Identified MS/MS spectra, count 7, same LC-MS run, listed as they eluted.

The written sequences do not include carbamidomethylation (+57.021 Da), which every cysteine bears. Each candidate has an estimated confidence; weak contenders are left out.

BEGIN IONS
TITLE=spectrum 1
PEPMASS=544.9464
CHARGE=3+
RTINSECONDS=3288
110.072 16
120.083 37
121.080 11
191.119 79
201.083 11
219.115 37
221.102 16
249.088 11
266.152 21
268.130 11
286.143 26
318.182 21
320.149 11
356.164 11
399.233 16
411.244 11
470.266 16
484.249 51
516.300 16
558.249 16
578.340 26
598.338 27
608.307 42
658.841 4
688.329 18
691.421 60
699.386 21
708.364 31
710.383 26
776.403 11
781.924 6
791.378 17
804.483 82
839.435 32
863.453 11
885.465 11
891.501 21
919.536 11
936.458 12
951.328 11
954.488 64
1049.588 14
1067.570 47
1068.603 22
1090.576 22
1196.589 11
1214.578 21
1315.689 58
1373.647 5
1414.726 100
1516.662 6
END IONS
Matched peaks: y4 at 484.25, y7 +ELL at 839.44, y8 +D at 954.49, y9 +L at 1067.57, y10 +M[Oxidation] at 1214.58, y11 +T at 1315.69, y12 +V at 1414.73, b2 +AF at 219.12, b3 +V at 318.18, y7-H2O^2 at 411.24, y8-H2O at 936.46, y9-H2O at 1049.59, y10-H2O at 1196.59, a2 at 191.12, AE internal at 201.08, TM[Oxidation] internal at 249.09, immonium H at 110.07, immonium F at 120.08
Proposed sequence: AFVTM[Oxidation]LDELLAEHK
Reliability: 99%
Mods: oxidation on M5 | Calculated mass: 1631.8229 Da | Share of listed intensity explained: 49% | Stretches of unproven order: A1-F2, E8-L10, A11-K14

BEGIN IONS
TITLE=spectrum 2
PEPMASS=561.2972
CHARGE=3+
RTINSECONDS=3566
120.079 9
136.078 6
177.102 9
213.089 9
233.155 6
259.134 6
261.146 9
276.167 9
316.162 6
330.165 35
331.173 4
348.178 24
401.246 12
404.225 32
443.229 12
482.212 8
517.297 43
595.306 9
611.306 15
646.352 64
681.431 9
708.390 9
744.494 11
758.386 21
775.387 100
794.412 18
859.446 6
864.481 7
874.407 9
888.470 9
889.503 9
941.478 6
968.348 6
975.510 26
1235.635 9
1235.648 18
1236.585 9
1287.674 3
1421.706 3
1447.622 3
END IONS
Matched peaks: y2 +TR at 276.17, y3 +Q at 404.23, y4 +L at 517.30, y5 +E at 646.35, y6 +E at 775.39, y7 +L at 888.47, y8 +S at 975.51, y10 +PY at 1235.64, y12 +SV at 1421.71, b3 +IFS at 348.18, b7 at 794.41, y2-NH3 at 259.13, y6-NH3 at 758.39, b8-H2O at 889.50, SLE internal at 330.17, immonium F at 120.08, immonium Y at 136.08, SLE internal isotope at 331.17
Proposed sequence: IFSVPYSLEELQTR
Reliability: 99%
Mods: none | Calculated mass: 1680.8723 Da | Share of listed intensity explained: 69% | Stretches of unproven order: I1-F2, P5-Y6, T13-R14

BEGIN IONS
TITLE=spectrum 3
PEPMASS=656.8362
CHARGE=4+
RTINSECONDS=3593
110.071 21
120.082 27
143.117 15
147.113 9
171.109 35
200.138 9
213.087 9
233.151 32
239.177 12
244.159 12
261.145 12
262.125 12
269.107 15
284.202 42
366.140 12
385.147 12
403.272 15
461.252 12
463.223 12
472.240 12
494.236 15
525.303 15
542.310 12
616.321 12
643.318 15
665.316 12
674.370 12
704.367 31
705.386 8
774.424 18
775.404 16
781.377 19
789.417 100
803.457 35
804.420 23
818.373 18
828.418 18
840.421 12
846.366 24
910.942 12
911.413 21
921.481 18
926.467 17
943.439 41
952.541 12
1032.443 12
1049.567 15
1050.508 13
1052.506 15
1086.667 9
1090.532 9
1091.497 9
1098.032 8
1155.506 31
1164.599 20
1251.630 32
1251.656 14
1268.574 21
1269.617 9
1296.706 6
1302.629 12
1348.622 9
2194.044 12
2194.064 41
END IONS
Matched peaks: y1 +K at 147.11, y7 at 789.42, y8 +H at 926.47, y11 +PDI at 1251.63, y16^2 at 910.94, y19 +PYL at 2194.06, b2 +VA at 171.11, b3 +L at 284.20, y6-H2O at 674.37, y12-H2O at 1348.62, a2 at 143.12, PDIH internal at 463.22, PEPTAF internal at 643.32, immonium H at 110.07, immonium F at 120.08
Proposed sequence: VALFPYLSVHMDPDIHPEPTAFK
Reliability: 90%
Mods: none | Calculated mass: 2623.3145 Da | Share of listed intensity explained: 34% | Stretches of unproven order: V1-A2, P5-L7, S8-D12, P13-I15, P17-F22

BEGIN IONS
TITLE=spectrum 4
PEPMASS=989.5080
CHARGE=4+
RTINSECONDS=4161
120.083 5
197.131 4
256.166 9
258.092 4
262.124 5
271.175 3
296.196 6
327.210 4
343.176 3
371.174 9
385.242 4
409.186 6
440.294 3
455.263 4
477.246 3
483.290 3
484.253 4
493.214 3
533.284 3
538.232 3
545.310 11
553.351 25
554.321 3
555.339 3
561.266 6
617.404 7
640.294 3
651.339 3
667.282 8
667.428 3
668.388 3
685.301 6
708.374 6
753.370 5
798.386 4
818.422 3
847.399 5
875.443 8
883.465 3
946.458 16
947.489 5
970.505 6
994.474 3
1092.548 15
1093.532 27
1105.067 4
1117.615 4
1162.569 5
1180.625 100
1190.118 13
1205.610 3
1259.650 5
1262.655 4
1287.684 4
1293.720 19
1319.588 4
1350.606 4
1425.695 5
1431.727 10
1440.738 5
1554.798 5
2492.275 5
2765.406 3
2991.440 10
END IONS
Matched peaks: y5 at 545.31, y6 +Y at 708.37, y10 at 1092.55, y11 +L at 1205.61, y12 +G at 1262.66, y13 +Y at 1425.70, y20^2 at 1105.07, y22^2 +GL at 1190.12, y23 +L at 2492.28, y25 +CI at 2765.41, y26^2 +P at 1431.73, b2 +VP at 197.13, b6 at 561.27, b9 +VSQ at 875.44, b10 +A at 946.46, b11 +F at 1093.53, b13 +PC at 1350.61, y27-H2O at 2991.44, PCI internal at 371.17, PCIL internal at 484.25, immonium F at 120.08
Proposed sequence: VPGSYGVSQAFPCILGLDLAPHHIYGLPASEYPGLMK
Reliability: 90%
Mods: only the fixed ones | Calculated mass: 3953.9848 Da | Share of listed intensity explained: 35% | Stretches of unproven order: V1-P2, G3-G6, V7-Q9, G16-L17, D18-I24, P28-E31, P33-K37

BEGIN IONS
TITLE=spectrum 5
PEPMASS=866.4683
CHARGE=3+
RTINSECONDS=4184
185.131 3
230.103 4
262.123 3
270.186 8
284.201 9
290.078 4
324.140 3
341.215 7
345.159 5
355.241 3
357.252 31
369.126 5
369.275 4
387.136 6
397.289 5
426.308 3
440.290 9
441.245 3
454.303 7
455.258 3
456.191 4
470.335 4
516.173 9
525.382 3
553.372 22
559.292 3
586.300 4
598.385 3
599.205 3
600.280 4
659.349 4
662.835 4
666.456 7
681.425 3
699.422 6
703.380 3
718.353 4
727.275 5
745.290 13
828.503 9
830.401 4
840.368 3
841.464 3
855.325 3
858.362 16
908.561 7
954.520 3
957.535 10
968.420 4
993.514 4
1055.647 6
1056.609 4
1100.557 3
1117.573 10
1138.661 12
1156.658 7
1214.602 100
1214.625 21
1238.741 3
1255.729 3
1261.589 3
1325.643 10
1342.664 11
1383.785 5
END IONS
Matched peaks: y3 +PLK at 357.25, y4 +I at 470.34, y5 +Q at 598.39, y6 +T at 699.42, y7 +E at 828.50, y8 +E at 957.54, y9 +C at 1117.57, y9^2 at 559.29, y10 +P at 1214.60, y11 +Q at 1342.66, b2 +LA at 185.13, b3 +V at 284.20, b4 +I at 397.29, b5 +G at 454.30, b6 +V at 553.37, b7 +L at 666.46, b9 +QN at 908.56, b10 +F at 1055.65, b11 +T at 1156.66, b12 +V at 1255.73, b13 +Q at 1383.79, y6-H2O at 681.43, y6-H2O^2 at 341.22, y9-NH3 at 1100.56, y11-NH3 at 1325.64, y11-H2O^2 at 662.84, b11-H2O at 1138.66, b12-NH3 at 1238.74, a5 at 426.31, a6 at 525.38, NF internal at 262.12, VIG internal at 270.19, CE internal at 290.08, PCE-H2O internal at 369.13, PCE internal at 387.14, VLQN internal at 455.26, PCEE internal at 516.17, PCEETQ internal at 745.29
Proposed sequence: LAVIGVLQNFTVQPCEETQIPLK
Reliability: 99%
Mods: only the fixed ones | Calculated mass: 2596.3935 Da | Share of listed intensity explained: 73% | Stretches of unproven order: L1-A2, Q8-N9, P21-K23

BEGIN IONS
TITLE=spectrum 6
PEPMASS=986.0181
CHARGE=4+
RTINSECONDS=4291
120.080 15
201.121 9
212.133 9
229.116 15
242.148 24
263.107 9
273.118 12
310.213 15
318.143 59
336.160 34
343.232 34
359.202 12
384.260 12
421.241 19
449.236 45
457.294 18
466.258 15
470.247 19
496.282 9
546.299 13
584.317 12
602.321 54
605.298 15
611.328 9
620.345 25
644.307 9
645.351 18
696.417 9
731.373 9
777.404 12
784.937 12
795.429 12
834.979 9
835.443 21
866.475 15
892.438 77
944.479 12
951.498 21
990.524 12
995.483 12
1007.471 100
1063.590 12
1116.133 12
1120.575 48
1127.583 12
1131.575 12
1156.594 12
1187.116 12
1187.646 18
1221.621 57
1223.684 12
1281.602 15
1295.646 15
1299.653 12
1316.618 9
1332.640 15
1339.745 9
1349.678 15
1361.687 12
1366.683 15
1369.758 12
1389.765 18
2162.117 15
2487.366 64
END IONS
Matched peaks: y3 +PVK at 343.23, y4 +N at 457.29, y5 +Y at 620.35, y7 +SQ at 835.44, y8 +G at 892.44, y9 +D at 1007.47, y10 +L at 1120.58, y11 +T at 1221.62, y11^2 at 611.33, y12 +Q at 1349.68, b3 +STF at 336.16, b4 +L at 449.24, b5 +P at 546.30, b6 +V at 645.35, y6-NH3 at 731.37, y11-H2O^2 at 602.32, y12-NH3 at 1332.64, b3-H2O at 318.14, b13-NH3 at 1369.76, b22-H2O^2 at 1156.59, a4 at 421.24, LS internal at 201.12, EV internal at 229.12, DF internal at 263.11, GSQ internal at 273.12, LPV internal at 310.21, immonium F at 120.08
Proposed sequence: STFLPVLSSVQNLAHPPEVVLTDFQTLDGSQYNPVK
Reliability: 90%
Mods: none | Calculated mass: 3940.0258 Da | Share of listed intensity explained: 59% | Stretches of unproven order: S1-F3, L7-F24, S30-Q31, P34-K36

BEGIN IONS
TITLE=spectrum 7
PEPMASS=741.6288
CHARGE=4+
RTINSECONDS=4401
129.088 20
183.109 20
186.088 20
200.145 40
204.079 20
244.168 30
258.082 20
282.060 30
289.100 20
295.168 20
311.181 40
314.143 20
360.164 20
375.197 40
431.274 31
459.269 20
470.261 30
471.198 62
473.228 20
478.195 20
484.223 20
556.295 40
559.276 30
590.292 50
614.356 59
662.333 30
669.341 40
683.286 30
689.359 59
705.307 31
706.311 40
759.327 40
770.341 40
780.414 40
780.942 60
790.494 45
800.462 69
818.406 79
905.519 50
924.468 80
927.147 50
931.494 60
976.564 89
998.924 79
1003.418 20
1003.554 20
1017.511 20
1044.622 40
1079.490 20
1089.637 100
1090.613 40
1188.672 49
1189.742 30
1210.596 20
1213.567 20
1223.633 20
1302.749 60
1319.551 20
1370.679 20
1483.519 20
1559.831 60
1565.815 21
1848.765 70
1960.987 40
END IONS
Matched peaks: y6 at 790.49, y7 +D at 905.52, y8 +A at 976.56, y9 +I at 1089.64, y10 +V at 1188.67, y11 +N at 1302.75, y13 +PC at 1559.83, y13^2 at 780.41, y16^2 +GCA at 924.47, y17 +I at 1960.99, b2 +GQ at 186.09, GCA internal at 289.10, LFN internal at 375.20, PCNV internal at 471.20
Proposed sequence: GQPFDPTFLIGCAPCNVIADILFNKR
Reliability: 90%
Mods: only the fixed ones | Calculated mass: 2962.4834 Da | Share of listed intensity explained: 31% | Stretches of unproven order: G1-Q2, P3-L9, G11-A13, P14-C15, I21-R26

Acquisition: For digestion, trypsin was used.